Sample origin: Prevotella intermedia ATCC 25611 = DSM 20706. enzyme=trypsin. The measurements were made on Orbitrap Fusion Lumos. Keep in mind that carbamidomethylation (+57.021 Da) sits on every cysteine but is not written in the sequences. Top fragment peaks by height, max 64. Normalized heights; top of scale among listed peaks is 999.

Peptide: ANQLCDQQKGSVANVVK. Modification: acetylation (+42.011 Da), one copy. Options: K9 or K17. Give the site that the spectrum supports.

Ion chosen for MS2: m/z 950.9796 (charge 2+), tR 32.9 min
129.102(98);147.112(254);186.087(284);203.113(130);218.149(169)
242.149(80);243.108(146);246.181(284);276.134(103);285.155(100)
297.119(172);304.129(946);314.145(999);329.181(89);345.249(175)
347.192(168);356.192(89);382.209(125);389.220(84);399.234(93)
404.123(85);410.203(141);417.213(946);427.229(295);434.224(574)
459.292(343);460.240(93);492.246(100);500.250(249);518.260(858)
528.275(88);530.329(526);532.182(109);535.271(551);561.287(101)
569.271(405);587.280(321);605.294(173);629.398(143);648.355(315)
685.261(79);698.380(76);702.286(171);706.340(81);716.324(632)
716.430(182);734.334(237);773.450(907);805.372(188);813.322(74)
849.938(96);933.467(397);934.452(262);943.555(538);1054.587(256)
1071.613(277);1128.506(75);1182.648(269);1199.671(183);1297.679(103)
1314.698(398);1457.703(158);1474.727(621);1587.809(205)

site: K9 | peptide: ANQLCDQQK[Acetyl]GSVANVVK. With the modification on K9 there is a fit to y4 at 459.292, y5 at 530.329 and y8 at 773.450; with it on K17 there is not.

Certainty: fairly high
Peak identities: y1-18 (129.102); y1 (147.112); b2 (186.087); internal-QL (242.149); internal-NQ (243.108); y2 (246.181); internal-VAN (285.155); b3-17 (297.119); b3 (314.145); y3 (345.249); internal-NQL (356.192); a4 (399.234); internal-CDQ (404.123); b4-17 (410.203); b4 (427.229); y4 (459.292); y5 (530.329); internal-CDQQ (532.182); y6 (629.398); b6-17 (685.261); b6 (702.286); y7 (716.430); y8 (773.450); b7-17 (813.322); y9 (943.555); y10-17 (1054.587); y10 (1071.613); b9 (1128.506); y11-17 (1182.648); y11 (1199.671); y12-17 (1297.679); y12 (1314.698); y13-17 (1457.703); y13 (1474.727); y14 (1587.809)